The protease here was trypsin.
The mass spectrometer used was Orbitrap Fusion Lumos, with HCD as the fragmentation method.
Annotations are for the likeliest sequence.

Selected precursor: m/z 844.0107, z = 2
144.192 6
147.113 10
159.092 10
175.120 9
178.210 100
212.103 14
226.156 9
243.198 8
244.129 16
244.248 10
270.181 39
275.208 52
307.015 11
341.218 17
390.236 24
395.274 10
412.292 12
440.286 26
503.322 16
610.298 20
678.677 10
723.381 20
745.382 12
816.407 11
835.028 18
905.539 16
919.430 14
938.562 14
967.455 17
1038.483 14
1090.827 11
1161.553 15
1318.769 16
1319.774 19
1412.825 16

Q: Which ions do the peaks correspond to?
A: [(147.113, "y1"), (275.208, "y2"), (390.236, "y3"), (503.322, "y4"), (905.539, "y8"), (1318.769, "y12"), (270.181, "b3"), (440.286, "b5"), (938.562, "b10"), (1412.825, "b14"), (412.292, "a5"), (341.218, "internal GLVA"), (1319.774, "y12 isotope")]

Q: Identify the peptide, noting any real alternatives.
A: VGLVAVDKGVFVLN(deam)KK
Posterior probability: 0.99
Close rivals: -

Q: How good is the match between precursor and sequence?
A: Theoretical m/z = 844.0113, thus error = -0.7 ppm.

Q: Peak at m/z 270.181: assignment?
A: m/z 270.181 corresponds to b3, i.e. the first 3 residues (VGL), charge 1+.